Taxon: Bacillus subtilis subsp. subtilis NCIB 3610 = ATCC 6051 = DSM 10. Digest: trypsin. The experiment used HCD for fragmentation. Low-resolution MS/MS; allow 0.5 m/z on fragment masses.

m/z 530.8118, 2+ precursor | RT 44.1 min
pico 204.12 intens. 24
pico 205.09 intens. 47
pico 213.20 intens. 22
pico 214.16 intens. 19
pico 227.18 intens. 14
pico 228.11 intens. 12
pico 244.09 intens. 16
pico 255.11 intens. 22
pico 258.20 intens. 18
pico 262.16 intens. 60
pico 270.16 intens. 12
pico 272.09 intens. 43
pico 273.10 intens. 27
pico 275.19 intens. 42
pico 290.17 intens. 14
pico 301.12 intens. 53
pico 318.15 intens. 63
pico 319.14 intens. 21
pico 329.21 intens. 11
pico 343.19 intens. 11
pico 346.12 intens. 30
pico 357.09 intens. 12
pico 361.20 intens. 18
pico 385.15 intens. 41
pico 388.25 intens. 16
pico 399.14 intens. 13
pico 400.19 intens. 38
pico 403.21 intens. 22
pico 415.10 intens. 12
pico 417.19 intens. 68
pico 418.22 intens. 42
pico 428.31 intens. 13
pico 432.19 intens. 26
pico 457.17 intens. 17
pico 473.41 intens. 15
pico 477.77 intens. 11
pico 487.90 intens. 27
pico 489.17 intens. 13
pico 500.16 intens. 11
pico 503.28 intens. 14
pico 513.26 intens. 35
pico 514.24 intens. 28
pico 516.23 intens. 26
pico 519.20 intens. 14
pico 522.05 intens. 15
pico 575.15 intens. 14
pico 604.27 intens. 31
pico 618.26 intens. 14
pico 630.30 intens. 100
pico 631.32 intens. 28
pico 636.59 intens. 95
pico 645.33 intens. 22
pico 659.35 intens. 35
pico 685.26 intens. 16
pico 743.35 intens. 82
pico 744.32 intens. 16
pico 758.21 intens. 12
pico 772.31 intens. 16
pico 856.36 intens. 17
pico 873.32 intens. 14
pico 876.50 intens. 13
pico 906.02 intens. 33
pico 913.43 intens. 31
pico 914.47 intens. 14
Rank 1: FGLLNVAAAGK
Match confidence: near certain
Mass error: +1.3 ppm | Intensity explained: 35% | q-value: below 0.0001 | From protein: Sensor histidine kinase YhcY (yhcY, O07527) | Residues: 133-143 | Taxon: Bacillus subtilis | Measured neutral mass: 1059.609 Da | Residues whose order the peaks leave open: G10-K11
Fragment ions:
  204.12 y2
  205.09 b2
  275.19 y3
  290.17 a3
  318.15 b3
  346.12 y4
  403.21 a4
  417.19 y5
  516.23 y6
  630.30 y7
  631.32 y7 M+1
  743.35 y8
  744.32 y8 M+1
  856.36 y9
  913.43 y10